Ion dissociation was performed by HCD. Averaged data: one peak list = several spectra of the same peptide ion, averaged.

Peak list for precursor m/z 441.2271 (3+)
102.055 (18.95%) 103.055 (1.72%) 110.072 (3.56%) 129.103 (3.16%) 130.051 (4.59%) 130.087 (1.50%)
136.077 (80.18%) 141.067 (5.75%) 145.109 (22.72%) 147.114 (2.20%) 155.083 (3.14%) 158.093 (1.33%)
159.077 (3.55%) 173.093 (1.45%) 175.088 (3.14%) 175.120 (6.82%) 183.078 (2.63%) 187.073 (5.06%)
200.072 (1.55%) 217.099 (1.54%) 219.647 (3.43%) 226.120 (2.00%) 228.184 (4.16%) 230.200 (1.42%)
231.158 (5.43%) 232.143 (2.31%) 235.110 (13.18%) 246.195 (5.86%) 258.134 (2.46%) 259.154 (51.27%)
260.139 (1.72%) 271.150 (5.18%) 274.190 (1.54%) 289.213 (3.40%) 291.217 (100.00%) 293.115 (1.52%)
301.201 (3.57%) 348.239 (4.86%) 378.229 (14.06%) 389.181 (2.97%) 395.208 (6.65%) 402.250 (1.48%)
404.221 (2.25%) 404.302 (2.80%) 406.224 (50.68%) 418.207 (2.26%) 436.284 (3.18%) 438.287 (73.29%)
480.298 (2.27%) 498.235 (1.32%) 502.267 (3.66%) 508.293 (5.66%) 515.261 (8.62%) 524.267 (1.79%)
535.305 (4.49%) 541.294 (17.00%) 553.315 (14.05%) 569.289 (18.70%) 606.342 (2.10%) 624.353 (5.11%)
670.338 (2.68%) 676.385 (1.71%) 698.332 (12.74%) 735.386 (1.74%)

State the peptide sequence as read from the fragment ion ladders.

The neutral mass is 1320.659 Da for the 3+ precursor at m/z 441.2271.

y ladder (C-terminus first), start = water + proton (19.018):
y1 291.217: +272.199 = K(+144.10)
y2 438.287: +147.070 = F
y3 553.315: +115.028 = D
y4 624.353: +71.038 = A
Difference between MH+ and the last y ion: 697.31 = an unassigned stretch

b series, read from the N-terminus, beginning at a proton (1.007):
b1 259.154: +258.147 = N with the terminal +144.10
b2 406.224: +147.070 = F
b3 569.289: +163.065 = Y
b4 698.332: +129.043 = E

matched_peptide = (+144.10)-NFYEADFK(+144.10); calculated_mass = 1320.659 Da.

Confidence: near certain
Peak identities: 291.217 (y1), 438.287 (y2), 219.647 (y2++), 553.315 (y3), 624.353 (y4), 259.154 (b1), 406.224 (b2), 569.289 (b3), 698.332 (b4), 274.190 (y1-NH3), 535.305 (y3-H2O), 606.342 (y4-H2O), 735.386 (y5-H2O), 231.158 (a1), 378.229 (a2), 541.294 (a3), 670.338 (a4), 159.077 (int AD-CO), 187.073 (int AD), 293.115 (int YE), 102.055 (imm. E), 136.077 (imm. Y), 145.109 (tag ion)